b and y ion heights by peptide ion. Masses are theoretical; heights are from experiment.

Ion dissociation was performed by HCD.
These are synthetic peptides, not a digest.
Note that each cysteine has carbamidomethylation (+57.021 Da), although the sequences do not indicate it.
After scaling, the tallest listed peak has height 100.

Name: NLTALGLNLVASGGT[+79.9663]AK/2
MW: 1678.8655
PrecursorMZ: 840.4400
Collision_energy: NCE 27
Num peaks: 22
147.113 6 y1
228.134 35 b2
329.182 15 b3
400.219 23 b4
513.207 8 y5
513.303 28 b5
570.325 12 b6
600.239 19 y6
640.834 5 y13^2
671.276 38 y7
683.409 15 b7
726.877 8 y15^2
770.344 25 y8
883.428 14 y9
910.536 13 b9
997.471 35 y10
1009.604 7 b10
1110.555 27 y11
1167.577 100 y12
1280.661 41 y13
1351.698 27 y14
1452.746 17 y15

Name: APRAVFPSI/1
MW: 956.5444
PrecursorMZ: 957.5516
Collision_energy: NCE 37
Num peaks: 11
169.097 20 b2
219.134 13 y2
316.187 77 y3
325.198 100 b3
396.235 37 b4
463.255 40 y4
495.304 47 b5
642.372 57 b6
789.462 27 y7
826.457 30 b8
886.515 10 y8

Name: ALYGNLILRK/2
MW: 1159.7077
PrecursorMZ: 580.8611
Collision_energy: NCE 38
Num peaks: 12
147.113 14 y1
185.128 28 b2
303.214 9 y2
407.269 5 y7^2
416.298 17 y3
488.801 11 y8^2
529.382 30 y4
642.466 21 y5
756.509 23 y6
813.531 100 y7
976.594 94 y8
1089.678 4 y9

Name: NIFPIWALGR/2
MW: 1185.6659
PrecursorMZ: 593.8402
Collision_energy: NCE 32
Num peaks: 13
175.119 2 y1
228.134 43 b2
232.140 2 y2
345.224 3 y3
358.216 2 y6^2
375.203 16 b3
406.742 16 y7^2
416.262 7 y4
480.277 13 y8^2
602.341 21 y5
715.425 10 y6
812.478 100 y7
959.546 49 y8

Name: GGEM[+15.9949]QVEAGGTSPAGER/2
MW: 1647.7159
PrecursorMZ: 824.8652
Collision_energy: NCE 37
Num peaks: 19
115.050 5 b2
175.119 33 y1
244.093 26 b3
304.162 3 y2
361.183 10 y3
391.128 21 b4
432.220 3 y4
519.187 7 b5
529.273 31 y5
616.305 17 y6
618.255 4 b6
717.353 9 y7
747.298 2 b7
774.374 21 y8
831.396 69 y9
902.433 66 y10
1031.475 100 y11
1130.544 38 y12
1258.602 11 y13

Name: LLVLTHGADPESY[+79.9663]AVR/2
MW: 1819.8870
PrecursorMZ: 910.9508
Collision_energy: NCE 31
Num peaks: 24
175.119 9 y1
227.175 29 b2
326.244 21 b3
345.224 2 y3
439.328 3 b4
540.376 4 b5
641.267 26 y11^2
675.286 7 y5
677.434 6 b6
691.790 14 y12^2
734.456 4 b7
748.332 13 y13^2
797.867 11 y14^2
805.493 5 b8
854.409 4 y15^2
901.382 100 y7
920.520 27 b9
1016.408 11 y8
1087.446 10 y9
1144.467 41 y10
1146.615 1 b11
1281.526 21 y11
1382.574 13 y12
1495.658 3 y13

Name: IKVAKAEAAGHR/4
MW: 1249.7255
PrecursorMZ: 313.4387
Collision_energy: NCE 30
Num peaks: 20
156.593 20 y2^2
175.119 70 y1
185.103 20 y3^2
220.622 27 y4^2
242.186 5 b2
256.140 8 y5^2
271.173 6 b8^3
304.167 4 y9^3
312.178 19 y2
337.189 8 y10^3
356.180 8 y7^2
369.199 93 y3
420.228 41 y8^2
440.236 84 y4
455.746 39 y9^2
505.281 8 y10^2
511.274 83 y5
640.316 50 y6
711.353 100 y7
839.448 10 y8

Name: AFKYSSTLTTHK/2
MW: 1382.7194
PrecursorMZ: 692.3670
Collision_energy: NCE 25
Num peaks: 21
147.113 8 y1
219.113 8 b2
284.172 9 y2
347.208 18 b3
385.219 8 y3
486.267 8 y4
510.271 32 b4
519.267 3 y9^2
583.314 91 y10^2
597.303 9 b5
599.351 4 y5
619.314 8 b11^2
656.848 13 y11^2
684.335 4 b6
700.399 9 y6
787.431 21 y7
874.463 63 y8
898.467 3 b8
1037.526 100 y9
1165.621 18 y10
1237.621 4 b11